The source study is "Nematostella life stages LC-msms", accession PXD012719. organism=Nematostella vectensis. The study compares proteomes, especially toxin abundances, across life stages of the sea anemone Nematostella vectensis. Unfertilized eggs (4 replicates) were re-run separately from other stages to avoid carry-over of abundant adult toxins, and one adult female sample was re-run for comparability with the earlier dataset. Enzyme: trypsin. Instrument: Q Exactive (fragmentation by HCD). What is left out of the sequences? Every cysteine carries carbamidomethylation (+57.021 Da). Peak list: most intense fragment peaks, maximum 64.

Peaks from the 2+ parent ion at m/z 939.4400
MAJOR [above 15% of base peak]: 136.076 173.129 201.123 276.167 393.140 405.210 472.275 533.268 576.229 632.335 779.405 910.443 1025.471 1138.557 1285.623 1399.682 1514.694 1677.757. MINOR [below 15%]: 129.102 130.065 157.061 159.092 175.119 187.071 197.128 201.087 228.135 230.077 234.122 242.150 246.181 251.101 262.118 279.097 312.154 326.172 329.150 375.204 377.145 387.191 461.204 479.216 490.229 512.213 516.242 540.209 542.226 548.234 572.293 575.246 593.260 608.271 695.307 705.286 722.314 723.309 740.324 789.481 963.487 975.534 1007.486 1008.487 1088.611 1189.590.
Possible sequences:
* SIYDNFLDMFVQETR [secure]
Modified residues: none
Calculated mass: 1876.8665 Da
Precursor mass error: -0.6 ppm
Intensity explained: 82%
Bonds covered: 13 of 14
From protein: Aldehyde dehydrogenase domain-containing protein (NEMVEDRAFT_v1g89632, A7RQD4)
Protein positions: 296-310
Organism: Nematostella vectensis
Measured neutral mass: 1876.865 Da
Order taken from the database: S1-I2
Matched peaks: {"136.076": "imm(Y)", "173.129": "a2", "175.119": "y1", "201.123": "b2", "228.135": "internal VQ", "230.077": "internal DN", "234.122": "internal NF-CO", "251.101": "internal YD-CO", "262.118": "internal NF", "276.167": "y2", "279.097": "internal YD", "375.204": "internal NFL", "377.145": "internal DNF", "393.140": "internal YDN", "405.210": "y3", "461.204": "b4-H2O", "479.216": "b4", "490.229": "internal DNFL", "516.242": "y4-NH3", "533.268": "y4", "540.209": "internal YDNF", "575.246": "b5-H2O", "576.229": "b5-NH3", "593.260": "b5", "632.335": "y5", "722.314": "b6-H2O", "740.324": "b6", "779.405": "y6", "910.443": "y7", "1025.471": "y8", "1138.557": "y9", "1285.623": "y10", "1514.694": "y12", "1677.757": "y13"}